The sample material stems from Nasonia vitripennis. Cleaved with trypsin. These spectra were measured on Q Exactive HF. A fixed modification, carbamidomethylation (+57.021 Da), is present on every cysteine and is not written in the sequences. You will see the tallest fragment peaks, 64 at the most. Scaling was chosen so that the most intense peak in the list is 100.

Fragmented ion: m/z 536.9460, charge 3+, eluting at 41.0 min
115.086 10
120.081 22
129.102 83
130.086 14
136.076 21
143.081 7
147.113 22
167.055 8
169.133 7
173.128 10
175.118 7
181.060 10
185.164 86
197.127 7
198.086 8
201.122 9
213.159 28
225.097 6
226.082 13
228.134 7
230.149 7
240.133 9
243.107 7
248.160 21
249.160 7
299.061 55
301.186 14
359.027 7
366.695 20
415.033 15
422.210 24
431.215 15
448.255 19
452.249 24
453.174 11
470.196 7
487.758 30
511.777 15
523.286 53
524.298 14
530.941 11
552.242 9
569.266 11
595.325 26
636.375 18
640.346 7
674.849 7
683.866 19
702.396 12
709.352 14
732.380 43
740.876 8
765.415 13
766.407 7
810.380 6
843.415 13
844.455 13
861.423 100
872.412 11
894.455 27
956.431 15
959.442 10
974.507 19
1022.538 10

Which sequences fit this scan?
QNSGTVKEEIAGFTK, probability 0.99

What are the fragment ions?
147.113 = y1; 248.160 = y2; 452.249 = y4; 523.286 = y5; 636.375 = y6; 765.415 = y7; 894.455 = y8; 1022.538 = y9; 511.777 = y9++; 640.346 = y12++; 683.866 = y13++; 740.876 = y14++; 243.107 = b2; 129.102 = y1-H2O; 130.086 = y1-NH3; 230.149 = y2-H2O; 674.849 = y13-H2O++; 732.380 = y14-NH3++; 225.097 = b2-H2O; 226.082 = b2-NH3; 470.196 = b5-H2O; 569.266 = b6-H2O; 956.431 = b9-NH3; 530.941 = p-H2O+++; 120.081 = immonium F
Likely also present: VIEHFFGPK, 2+, precursor 537.29. Ions: 213.159 = b2; 301.186 = y3; 448.255 = y4; 595.325 = y5; 861.423 = y7; 974.507 = y8